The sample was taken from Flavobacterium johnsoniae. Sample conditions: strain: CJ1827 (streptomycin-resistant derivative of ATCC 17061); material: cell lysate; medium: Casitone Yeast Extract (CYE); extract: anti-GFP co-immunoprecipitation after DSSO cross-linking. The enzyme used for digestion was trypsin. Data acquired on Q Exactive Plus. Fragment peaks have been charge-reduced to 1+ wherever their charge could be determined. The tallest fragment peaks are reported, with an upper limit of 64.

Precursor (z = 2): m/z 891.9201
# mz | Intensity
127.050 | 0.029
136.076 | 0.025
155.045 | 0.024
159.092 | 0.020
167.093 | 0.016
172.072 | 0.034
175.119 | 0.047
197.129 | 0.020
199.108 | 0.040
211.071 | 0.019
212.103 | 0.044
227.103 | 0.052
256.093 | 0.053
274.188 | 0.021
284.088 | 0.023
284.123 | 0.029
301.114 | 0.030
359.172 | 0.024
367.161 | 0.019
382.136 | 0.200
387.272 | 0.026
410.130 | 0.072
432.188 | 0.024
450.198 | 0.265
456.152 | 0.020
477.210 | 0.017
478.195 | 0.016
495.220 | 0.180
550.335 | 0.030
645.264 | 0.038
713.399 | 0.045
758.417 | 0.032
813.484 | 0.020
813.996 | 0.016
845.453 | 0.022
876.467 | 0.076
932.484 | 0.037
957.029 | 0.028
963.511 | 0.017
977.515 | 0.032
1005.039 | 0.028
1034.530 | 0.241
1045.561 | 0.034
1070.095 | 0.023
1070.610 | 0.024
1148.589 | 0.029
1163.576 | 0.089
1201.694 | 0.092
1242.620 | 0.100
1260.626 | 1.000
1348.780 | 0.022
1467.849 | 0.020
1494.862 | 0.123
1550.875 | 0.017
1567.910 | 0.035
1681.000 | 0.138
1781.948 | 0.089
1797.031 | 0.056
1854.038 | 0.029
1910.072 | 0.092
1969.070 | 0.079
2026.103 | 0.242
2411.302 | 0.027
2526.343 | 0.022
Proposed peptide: ESNGLPEGTYYYIVR, carrying a sodium ion in place of a proton (+21.982 Da) at an undetermined site
Probability: 0.90
From protein: Conserved repeat domain protein (Fjoh_3952, A5FCV7)
Organism: Flavobacterium johnsoniae
Observed mass: 1781.826 Da
Ion assignments: [(175.119, "y1+ +R"), (274.188, "y2+ +V"), (387.272, "y3+ +I"), (550.335, "y4+ +Y"), (713.399, "y5+ +Y"), (876.467, "y6+ +Y"), (977.515, "y7+ +T"), (1034.530, "y8+ +G"), (1163.576, "y9+ +E"), (1260.626, "y10+ +P"), (410.130, "b4+"), (1242.620, "y10-H2O+"), (211.071, "a2+"), (382.136, "a4+"), (172.072, "int NG"), (199.108, "int PE-CO"), (227.103, "int PE"), (284.123, "int PEG"), (136.076, "imm(Y)")]